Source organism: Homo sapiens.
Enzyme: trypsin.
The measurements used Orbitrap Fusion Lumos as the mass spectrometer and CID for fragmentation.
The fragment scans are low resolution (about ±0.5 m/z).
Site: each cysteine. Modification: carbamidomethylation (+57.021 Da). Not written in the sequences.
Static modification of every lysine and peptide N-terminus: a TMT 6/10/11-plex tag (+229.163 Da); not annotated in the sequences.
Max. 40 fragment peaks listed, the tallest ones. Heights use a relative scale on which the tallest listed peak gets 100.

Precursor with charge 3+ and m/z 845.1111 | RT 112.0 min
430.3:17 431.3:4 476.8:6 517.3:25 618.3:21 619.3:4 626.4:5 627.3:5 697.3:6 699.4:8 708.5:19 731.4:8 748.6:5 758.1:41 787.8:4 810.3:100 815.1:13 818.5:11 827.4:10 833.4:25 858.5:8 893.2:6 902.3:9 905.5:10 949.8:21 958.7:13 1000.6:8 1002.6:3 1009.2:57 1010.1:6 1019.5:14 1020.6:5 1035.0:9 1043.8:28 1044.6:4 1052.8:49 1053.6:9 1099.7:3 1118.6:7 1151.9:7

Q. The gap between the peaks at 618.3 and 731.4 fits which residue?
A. Spacing 113.1 -> leucine or isoleucine (L/I), residue mass 113.1.

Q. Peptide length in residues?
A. Length: 21 residues.

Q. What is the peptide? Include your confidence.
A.
- HFLPLDFSTQVNSSLTSPTGR, confident, 99%

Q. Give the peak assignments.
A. 1009.2 b16 2+, 1052.8 b17 2+, 758.1 b11 2+, 1043.8 b17-H2O 2+, 517.3 y5, 618.3 y6, 708.5 b10 2+, 430.3 y4, 1019.5 y10, 958.7 b15 2+, 815.1 b12 2+, 818.5 y8, 905.5 y9, 902.3 b14 2+, 699.4 b10-H2O 2+, 858.5 b13 2+, 731.4 y7, 1118.6 y11, 476.8 b6 2+, 1020.6 y10 isotope, 619.3 y6 isotope, 431.3 y4 isotope, 1099.7 b7

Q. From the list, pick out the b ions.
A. b6, b7, b10, b11, b12, b13, b14, b15, b16 and b17.

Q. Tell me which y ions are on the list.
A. y4, y5, y6, y7, y8, y9, y10 and y11.